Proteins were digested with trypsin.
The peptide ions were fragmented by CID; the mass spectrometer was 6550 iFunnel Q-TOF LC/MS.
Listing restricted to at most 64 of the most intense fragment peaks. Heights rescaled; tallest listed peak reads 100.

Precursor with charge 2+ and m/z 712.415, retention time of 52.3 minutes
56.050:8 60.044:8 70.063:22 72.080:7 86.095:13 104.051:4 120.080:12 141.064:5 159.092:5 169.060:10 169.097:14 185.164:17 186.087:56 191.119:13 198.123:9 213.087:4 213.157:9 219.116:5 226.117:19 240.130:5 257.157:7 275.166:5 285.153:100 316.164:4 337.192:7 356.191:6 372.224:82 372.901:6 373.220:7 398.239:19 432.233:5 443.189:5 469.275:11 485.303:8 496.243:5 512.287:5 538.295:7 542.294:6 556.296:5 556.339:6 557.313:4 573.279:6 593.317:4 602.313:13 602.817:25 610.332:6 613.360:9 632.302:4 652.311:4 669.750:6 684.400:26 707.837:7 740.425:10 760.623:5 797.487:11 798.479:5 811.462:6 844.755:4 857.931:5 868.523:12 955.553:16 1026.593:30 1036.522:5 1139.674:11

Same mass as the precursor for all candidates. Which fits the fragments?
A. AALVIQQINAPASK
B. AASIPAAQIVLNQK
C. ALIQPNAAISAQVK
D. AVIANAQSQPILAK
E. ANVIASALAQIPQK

E
Looking at matched b and y ions, we get 0 for A, 1 for B, 0 for C, 2 for D and 16 for E.

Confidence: confident
Peaks accounted for:
- 285.153: b3
- 372.224: y3
- 186.087: b2
- 1026.593: y10
- 684.400: y6
- 70.063: imm(P)
- 398.239: b4
- 226.117: int(PQ)
- 185.164: int(VI-CO)
- 955.553: y9
- 86.095: imm(L/I)
- 868.523: y8
- 1139.674: y11
- 797.487: y7
- 469.275: b5
- 740.425: b8
- 169.060: b2-NH3
- 198.123: int(PQ-CO)
- 213.157: int(VI)
- 613.360: y5
- 60.044: imm(S)
- 485.303: y4
- 72.080: imm(V)
- 257.157: a3
- 538.295: b6-H2O
- 811.462: b9
- 275.166: y2